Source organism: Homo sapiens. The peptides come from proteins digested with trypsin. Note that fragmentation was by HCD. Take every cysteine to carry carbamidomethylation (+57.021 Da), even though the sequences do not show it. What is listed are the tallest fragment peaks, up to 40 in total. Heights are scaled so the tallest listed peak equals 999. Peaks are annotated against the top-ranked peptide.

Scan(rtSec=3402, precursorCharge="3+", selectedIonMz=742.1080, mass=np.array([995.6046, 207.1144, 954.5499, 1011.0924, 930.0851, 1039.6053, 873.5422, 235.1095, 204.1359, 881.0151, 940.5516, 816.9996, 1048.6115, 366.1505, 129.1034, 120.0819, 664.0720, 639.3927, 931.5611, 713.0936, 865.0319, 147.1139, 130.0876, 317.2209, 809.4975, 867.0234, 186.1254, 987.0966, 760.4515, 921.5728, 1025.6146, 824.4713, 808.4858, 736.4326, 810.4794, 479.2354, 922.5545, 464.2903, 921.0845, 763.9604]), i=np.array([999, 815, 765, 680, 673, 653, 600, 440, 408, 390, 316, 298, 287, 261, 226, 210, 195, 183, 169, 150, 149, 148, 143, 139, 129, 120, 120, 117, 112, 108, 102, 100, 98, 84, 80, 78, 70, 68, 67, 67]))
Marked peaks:
- F immonium, 120.0819
- y1-H2O, 129.1034
- y1-NH3, 130.0876
- y1, 147.1139
- y2-H2O, 186.1254
- y2, 204.1359
- a2, 207.1144
- b2, 235.1095
- y3, 317.2209
- b3, 366.1505
- y4, 464.2903
- b4, 479.2354
- y11 2+, 639.3927
- y17 3+, 664.0720
- y18 3+, 713.0936
- prec-NH3 3+, 736.4326
- y13 2+, 760.4515
- y14-NH3 2+, 808.4858
- y14 2+, 816.9996
- b14 2+, 824.4713
- y15-NH3 2+, 865.0319
- y15 2+, 873.5422
- b15 2+, 881.0151
- y16-H2O 2+, 921.0845
- y16-NH3 2+, 921.5728
- y16 2+, 930.0851
- b16 2+, 954.5499
- y17-NH3 2+, 987.0966
- y17 2+, 995.6046
- b17 2+, 1011.0924
- b18 2+, 1039.6053
ID: SFMLLILERSTRSILFLGK
Confidence in the match: high, 99%
Not ruled out: -
Modified residues: none
Molecular formula: C103H174N26O26S
Calculated monoisotopic mass: 2223.2813 Da
Matched intensity: 88%
Source protein: Thyroxine-binding globulin (SERPINA7, P05543)
Residues: 390-408
Observed mass: 2223.302 Da
Residues the ladder does not order: L7-E8, R9-I14